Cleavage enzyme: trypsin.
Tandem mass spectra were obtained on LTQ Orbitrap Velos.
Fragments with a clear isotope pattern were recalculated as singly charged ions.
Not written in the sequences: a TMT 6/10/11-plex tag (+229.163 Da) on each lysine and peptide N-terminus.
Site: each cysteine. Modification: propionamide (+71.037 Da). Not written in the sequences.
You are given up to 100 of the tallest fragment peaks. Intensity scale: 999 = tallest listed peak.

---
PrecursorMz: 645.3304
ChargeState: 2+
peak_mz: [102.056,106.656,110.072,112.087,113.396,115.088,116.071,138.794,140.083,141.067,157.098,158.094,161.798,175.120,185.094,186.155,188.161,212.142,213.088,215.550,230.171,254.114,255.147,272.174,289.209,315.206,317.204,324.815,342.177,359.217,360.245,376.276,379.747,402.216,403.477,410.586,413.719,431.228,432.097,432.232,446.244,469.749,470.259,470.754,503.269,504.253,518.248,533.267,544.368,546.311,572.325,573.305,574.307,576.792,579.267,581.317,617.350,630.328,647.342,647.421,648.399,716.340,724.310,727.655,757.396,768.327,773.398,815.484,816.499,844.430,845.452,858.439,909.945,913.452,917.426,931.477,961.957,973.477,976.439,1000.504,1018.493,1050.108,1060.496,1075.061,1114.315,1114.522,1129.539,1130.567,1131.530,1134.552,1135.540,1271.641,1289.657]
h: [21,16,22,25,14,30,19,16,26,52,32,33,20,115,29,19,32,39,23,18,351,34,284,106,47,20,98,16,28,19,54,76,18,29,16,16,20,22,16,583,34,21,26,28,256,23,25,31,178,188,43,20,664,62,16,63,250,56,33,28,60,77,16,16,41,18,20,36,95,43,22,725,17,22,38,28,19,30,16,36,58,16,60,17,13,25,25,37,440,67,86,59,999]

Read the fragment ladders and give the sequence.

The precursor m/z of 645.3304 at charge 2+ translates to a neutral mass of 1288.646 Da.

Starting from water plus a proton (19.018), the y series reads from the C-terminus:
y1 175.120: +156.102 = R
y2 272.174: +97.054 = P
y4 446.244: +174.070 = tentatively S + S
y5 533.267: +87.023 = S
y? 858.439: +325.172 = a gap of unknown composition
y? 973.477: +115.038 = D
From the last y ion to the intact peptide (MH+): 316.18 = S with the terminal +229.16

b ladder (N-terminus first), start = proton (1.007):
b1 317.204: +316.197 = S with the terminal +229.16
b2 432.232: +115.028 = D
b? 757.396: +325.164 = a gap of unknown composition
b? 844.430: +87.034 = S
b? 1018.493: +174.063 = tentatively C(+71.04), or S + S
Step from the last b ion to MH+ less water: 253.15 = maybe P + R; order not shown

The steps fix SD<gap 325.164>S<gap 174.063>PR, where a mass stands for residues that they leave open.

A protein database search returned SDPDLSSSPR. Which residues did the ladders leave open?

PDL weighs 325.164, for the gap of 325.164.
SS weighs 174.064, for the gap of 174.063.
Peptide mass: 1288.646 Da (calculated).

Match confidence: very high, 99%
Annotated peaks:
| m/z | ion |
|---|---|
| 1289.657 | p |
| 858.439 | y8 |
| 432.232 | b2 |
| 230.171 | cleaved tag |
| 255.147 | y2-NH3 |
| 175.120 | y1 |
| 272.174 | y2 |
| 317.204 | b1 |
| 1018.493 | b8 |
| 289.209 | a1 |
| 844.430 | b6 |
| 757.396 | b5 |
| 446.244 | y4 |
| 158.094 | y1-NH3 |
| 533.267 | y5 |
| 973.477 | y9 |
| 342.177 | y3-NH3 |
| 112.087 | imm. R-NH3 |
| 913.452 | b7-H2O |